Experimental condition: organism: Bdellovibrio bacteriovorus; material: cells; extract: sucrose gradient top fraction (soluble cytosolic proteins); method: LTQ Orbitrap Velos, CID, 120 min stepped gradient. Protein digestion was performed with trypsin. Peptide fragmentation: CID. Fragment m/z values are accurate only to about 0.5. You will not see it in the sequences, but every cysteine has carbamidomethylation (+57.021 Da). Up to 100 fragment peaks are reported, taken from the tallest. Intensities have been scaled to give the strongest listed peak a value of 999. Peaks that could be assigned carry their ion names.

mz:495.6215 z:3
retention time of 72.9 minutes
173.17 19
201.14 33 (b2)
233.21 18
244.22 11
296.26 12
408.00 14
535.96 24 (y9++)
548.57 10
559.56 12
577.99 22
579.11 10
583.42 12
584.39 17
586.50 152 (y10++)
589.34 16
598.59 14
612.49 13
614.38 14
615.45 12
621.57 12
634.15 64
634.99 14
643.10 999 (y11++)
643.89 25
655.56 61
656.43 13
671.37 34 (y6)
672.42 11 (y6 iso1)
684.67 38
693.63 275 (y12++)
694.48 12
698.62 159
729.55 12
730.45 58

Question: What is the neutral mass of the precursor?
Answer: Applying (m/z − 1.00728) × 3 yields 1483.843 Da.

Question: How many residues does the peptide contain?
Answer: Peptide length = 13 residues.

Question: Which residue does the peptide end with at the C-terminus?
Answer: K, lysine.

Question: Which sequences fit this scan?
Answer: VTLTRNESINLPK - firm

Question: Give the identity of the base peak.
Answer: The peak at m/z 643.10 is y11++: the last 11 residues (LTRNESINLPK), charge 2+.

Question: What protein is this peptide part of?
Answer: Uncharacterized protein (B9G79_08115, A0A1Z3NDD5, Bdellovibrio bacteriovorus), residues 117 to 129.

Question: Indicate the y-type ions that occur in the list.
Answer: y6, y9, y10, y11 and y12.